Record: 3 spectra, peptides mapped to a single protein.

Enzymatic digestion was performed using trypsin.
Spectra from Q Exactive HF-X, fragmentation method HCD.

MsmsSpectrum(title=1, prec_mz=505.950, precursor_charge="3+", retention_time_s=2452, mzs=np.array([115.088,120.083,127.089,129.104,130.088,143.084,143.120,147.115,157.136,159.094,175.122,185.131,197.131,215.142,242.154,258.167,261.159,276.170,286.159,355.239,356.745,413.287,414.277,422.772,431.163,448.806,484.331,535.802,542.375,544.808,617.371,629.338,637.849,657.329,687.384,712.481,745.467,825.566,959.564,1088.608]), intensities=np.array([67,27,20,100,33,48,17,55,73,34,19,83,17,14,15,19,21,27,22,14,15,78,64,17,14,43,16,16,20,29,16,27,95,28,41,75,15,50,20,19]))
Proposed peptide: AAVWEDVKDKLNK [almost certain, 99%]
Matched peaks:
m/z 147.115: y1
m/z 261.159: y2
m/z 617.371: y5
m/z 745.467: y6
m/z 422.772: y7(2+)
m/z 959.564: y8
m/z 1088.608: y9
m/z 544.808: y9(2+)
m/z 637.849: y10(2+)
m/z 687.384: y11(2+)
m/z 143.084: b2
m/z 242.154: b3
m/z 129.104: y1-18
m/z 130.088: y1-17
m/z 484.331: y4-18
m/z 535.802: y9-18(2+)
m/z 629.338: y10-17(2+)
m/z 115.088: a2
m/z 431.163: int. WED
m/z 159.094: imm(W)
Further peaks fit a co-eluting peptide: LALGIKPGLK/2 at m/z 505.35, with b2 185.131, b4 355.239, y4 414.277, y5 542.375, y7 712.481, y8 825.566

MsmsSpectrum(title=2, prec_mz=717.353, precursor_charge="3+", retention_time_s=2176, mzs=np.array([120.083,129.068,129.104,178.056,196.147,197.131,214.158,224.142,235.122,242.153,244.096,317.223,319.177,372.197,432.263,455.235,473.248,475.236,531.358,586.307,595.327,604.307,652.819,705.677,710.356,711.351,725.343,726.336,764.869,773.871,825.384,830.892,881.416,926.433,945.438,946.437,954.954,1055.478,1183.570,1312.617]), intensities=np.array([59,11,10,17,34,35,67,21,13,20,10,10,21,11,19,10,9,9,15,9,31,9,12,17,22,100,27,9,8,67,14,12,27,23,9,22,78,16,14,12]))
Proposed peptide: QIFTNPHEKETDDYISGR [almost certain, 99%]
Matched peaks:
m/z 319.177: y3
m/z 432.263: y4
m/z 595.327: y5
m/z 710.356: y6
m/z 825.384: y7
m/z 926.433: y8
m/z 1055.478: y9
m/z 1183.570: y10
m/z 1312.617: y11
m/z 725.343: y12(2+)
m/z 773.871: y13(2+)
m/z 830.892: y14(2+)
m/z 881.416: y15(2+)
m/z 954.954: y16(2+)
m/z 242.153: b2
m/z 764.869: y13-18(2+)
m/z 946.437: y16-17(2+)
m/z 224.142: b2-18
m/z 372.197: b3-17
m/z 473.248: b4-17
m/z 586.307: b5-18
m/z 475.236: b8-18(2+)
m/z 214.158: a2
m/z 711.351: prec-18(3+)
m/z 235.122: int. PH
m/z 120.083: imm(F)

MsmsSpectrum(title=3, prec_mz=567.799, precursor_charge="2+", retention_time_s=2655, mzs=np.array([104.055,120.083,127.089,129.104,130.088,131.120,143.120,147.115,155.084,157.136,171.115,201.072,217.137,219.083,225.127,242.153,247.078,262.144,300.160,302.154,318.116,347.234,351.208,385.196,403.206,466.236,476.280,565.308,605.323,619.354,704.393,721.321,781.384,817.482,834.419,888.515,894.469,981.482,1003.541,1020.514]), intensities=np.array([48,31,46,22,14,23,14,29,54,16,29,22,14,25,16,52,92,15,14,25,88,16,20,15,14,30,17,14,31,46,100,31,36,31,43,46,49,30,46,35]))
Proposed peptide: MDAIVEESLK [almost certain, 99%]
Matched peaks:
m/z 147.115: y1
m/z 347.234: y3
m/z 476.280: y4
m/z 605.323: y5
m/z 704.393: y6
m/z 817.482: y7
m/z 888.515: y8
m/z 1003.541: y9
m/z 247.078: b2
m/z 318.116: b3
m/z 129.104: y1-18
m/z 130.088: y1-17
m/z 219.083: a2
m/z 300.160: int. DAI
m/z 104.055: imm(M)

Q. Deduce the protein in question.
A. Phosphate ABC transporter ATP-binding protein (pstB, A0A2R7ZY39, Carnobacterium divergens).

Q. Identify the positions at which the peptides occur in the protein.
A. MDAIVEESLK (123-132), AAVWEDVKDKLNK (134-146), QIFTNPHEKETDDYISGR (235-252).

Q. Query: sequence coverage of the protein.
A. Sequence coverage is 16% (41 of 254 residues).